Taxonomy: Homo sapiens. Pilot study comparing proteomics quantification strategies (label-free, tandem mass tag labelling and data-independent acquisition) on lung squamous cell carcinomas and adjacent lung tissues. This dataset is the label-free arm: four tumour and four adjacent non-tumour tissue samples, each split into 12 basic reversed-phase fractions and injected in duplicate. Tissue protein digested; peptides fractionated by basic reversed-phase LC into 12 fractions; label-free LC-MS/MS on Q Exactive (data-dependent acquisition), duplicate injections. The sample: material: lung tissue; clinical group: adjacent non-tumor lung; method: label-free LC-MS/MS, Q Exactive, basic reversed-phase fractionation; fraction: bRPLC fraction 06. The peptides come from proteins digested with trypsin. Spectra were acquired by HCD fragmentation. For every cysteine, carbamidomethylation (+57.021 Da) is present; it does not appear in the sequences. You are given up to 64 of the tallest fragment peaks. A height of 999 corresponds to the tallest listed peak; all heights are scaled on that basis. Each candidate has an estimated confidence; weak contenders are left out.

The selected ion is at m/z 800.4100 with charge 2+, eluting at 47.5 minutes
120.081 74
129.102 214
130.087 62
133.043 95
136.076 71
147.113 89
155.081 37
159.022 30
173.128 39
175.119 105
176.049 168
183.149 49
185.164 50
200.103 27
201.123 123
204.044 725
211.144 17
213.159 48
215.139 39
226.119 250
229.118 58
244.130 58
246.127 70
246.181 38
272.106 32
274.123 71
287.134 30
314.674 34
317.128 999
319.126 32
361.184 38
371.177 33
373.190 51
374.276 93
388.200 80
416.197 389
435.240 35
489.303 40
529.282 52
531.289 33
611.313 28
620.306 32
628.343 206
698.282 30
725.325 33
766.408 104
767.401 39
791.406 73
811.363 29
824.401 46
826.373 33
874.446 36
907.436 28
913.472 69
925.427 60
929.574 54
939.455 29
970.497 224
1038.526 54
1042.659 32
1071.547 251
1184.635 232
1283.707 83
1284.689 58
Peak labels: immonium F = 120.081, y1-18 = 129.102, y1-17 = 130.087, immonium C(cam) = 133.043, immonium Y = 136.076, y1 = 147.113, a1 = 176.049, internal LV-28 = 185.164, b1 = 204.044, internal LV = 213.159, internal LT = 215.139, internal DK = 244.130, y2 = 246.181, b2 = 317.128, y3 = 374.276, a3 = 388.200, b3 = 416.197, y4 = 489.303, b4 = 529.282, y7 = 766.408, prec-18^2 = 791.406, y8 = 913.472, y9 = 970.497, y10 = 1071.547, y11 = 1184.635, y12 = 1283.707
Match: [Carbamyl]-CLVLTGFGGYDKVK [firm]
Formula: C72H114N18O21S
Precursor error: -4.5 ppm
Intensity explained: 69%
From protein: Synaptic vesicle membrane protein VAT-1 homolog (VAT1, Q99536)
Residues: 50-63
Species: Homo sapiens
Observed mass: 1598.805 Da